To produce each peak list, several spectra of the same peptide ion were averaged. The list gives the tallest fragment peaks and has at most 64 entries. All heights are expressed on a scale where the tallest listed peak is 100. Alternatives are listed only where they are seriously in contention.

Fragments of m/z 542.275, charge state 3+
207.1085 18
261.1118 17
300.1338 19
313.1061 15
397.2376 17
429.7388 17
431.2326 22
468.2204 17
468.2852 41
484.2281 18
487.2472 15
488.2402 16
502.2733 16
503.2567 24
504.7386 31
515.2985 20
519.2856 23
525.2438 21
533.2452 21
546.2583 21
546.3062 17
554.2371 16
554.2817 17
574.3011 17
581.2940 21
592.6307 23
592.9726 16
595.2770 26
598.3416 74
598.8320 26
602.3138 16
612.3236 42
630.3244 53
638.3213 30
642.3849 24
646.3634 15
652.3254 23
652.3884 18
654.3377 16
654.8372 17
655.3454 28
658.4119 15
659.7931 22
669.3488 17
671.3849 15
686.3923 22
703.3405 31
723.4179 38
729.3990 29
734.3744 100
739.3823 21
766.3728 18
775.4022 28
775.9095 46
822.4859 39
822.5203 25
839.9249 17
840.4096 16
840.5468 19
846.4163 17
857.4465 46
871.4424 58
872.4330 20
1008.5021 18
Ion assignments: 207.1085 = a2; 431.2326 = y3; 630.3244 = y5; 652.3254 = y12++; 857.4465 = y8
First choice: YASIDAFGAVAQHFK
Est. probability: 90%
Other candidates: none
PTMs: none; Elemental formula: C76H109N19O21; Share of listed intensity explained: 10%; Bond coverage: 4 of 14; Order taken from the database: Y1-S3, I4-F7, G8-V10, A11-Q12, H13-K15

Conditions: Source species: Zea mays. Ions fragmented via CID.